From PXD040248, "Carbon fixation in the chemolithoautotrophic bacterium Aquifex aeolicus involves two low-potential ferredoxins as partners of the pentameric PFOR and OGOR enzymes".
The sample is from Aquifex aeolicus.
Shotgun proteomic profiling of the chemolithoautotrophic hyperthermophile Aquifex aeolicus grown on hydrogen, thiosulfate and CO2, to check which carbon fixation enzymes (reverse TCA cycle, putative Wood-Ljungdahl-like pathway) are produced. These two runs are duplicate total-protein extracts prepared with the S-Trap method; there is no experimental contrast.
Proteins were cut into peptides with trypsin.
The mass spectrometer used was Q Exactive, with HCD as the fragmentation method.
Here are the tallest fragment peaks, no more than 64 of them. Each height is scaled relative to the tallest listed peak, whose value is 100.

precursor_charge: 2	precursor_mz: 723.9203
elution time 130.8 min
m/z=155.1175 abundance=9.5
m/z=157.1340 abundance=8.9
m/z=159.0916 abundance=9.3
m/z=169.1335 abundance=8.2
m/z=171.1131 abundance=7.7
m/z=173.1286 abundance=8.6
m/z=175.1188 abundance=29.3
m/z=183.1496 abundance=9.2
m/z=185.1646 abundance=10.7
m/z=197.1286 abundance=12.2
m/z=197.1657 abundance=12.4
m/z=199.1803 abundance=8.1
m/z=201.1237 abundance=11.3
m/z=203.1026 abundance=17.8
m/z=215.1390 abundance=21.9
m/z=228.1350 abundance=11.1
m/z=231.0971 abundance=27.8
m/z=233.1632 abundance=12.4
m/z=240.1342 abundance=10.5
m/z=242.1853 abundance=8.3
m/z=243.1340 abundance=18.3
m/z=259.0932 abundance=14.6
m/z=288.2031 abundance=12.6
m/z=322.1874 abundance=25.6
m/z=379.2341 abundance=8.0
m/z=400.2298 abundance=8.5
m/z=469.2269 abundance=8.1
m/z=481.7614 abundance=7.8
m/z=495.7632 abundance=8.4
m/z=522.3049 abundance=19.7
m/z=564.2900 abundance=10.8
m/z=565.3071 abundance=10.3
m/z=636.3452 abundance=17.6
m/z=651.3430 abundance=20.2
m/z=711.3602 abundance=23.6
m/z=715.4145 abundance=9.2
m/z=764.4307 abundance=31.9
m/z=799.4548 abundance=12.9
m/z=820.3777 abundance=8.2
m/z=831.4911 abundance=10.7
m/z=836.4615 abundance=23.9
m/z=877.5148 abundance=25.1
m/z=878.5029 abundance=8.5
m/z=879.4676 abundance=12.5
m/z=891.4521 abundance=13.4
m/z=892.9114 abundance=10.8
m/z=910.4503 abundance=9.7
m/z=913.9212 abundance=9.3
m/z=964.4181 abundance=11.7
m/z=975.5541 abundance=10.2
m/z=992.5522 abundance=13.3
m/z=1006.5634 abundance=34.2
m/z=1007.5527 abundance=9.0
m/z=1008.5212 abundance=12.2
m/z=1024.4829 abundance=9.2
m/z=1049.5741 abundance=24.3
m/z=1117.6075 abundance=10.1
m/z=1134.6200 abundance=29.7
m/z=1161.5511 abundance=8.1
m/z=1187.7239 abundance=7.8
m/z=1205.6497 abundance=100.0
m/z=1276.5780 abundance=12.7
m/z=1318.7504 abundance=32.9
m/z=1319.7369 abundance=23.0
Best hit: KLAQEILESFIR (almost certain, 99%)
Mods: none; Chemical formula: C66H111N17O19; Calculated monoisotopic mass: 1445.8242 Da; Precursor error: +1.3 ppm; Cleavages seen: 10 of 11; Protein match: Dihydropteroate synthase (folP, O67448); Protein's organism: Aquifex aeolicus
Peaks accounted for: y1 = 175.1188, y2 = 288.2031, y4 = 522.3049, y5 = 651.3430, y6 = 764.4307, y7 = 877.5148, y8 = 1006.5634, y9 = 1134.6200, y10 = 1205.6497, y11 = 1318.7504, b2 = 242.1853, y9-NH3 = 1117.6075, prec-NH3(2+) = 715.4145